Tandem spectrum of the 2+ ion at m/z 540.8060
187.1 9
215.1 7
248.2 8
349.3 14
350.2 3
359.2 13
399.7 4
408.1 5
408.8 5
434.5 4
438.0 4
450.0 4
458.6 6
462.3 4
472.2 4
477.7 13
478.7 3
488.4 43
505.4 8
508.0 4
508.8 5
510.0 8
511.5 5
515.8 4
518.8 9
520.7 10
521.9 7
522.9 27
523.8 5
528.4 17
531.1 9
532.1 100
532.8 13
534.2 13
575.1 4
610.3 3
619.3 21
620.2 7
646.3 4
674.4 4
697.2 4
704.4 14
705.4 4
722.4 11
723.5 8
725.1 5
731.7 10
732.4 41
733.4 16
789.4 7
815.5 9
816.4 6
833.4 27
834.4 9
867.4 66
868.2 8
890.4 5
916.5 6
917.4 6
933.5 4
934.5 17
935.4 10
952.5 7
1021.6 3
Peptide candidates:
1. RSDLFITTK (confident)
Formula: C48H81N13O15
Precursor mass error: -0.1 ppm
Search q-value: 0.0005
From protein: NADP-dependent oxidoreductase domain-containing protein (KP509_06G069100, A0A8T2UPT4)
Location: 71-79
Observed mass: 1079.597 Da
Stretches of unproven order: R1-D3
Annotation: 248.2 [y2]; 349.3 [y3]; 350.2 [y3 isotope]; 359.2 [b3]; 462.3 [y4]; 472.2 [b4]; 532.1 [precursor-H2O++]; 619.3 [b5]; 620.2 [b5 isotope]; 704.4 [y6-H2O or a6]; 722.4 [y6]; 732.4 [b6]; 733.4 [b6 isotope]; 815.5 [b7-H2O]; 833.4 [b7]; 834.4 [b7 isotope]; 916.5 [b8-H2O]; 934.5 [b8]; 935.4 [b8 isotope]

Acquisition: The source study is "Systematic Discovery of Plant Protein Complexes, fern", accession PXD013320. The sample under study is from Ceratopteris richardii. Conditions of this sample: run type: fraction series; material: frond extract; extract: native extract, size exclusion chromatography. Protein cleavage by trypsin. The data come from Orbitrap Fusion. Fragment masses are of low resolution, good to about 0.5 m/z.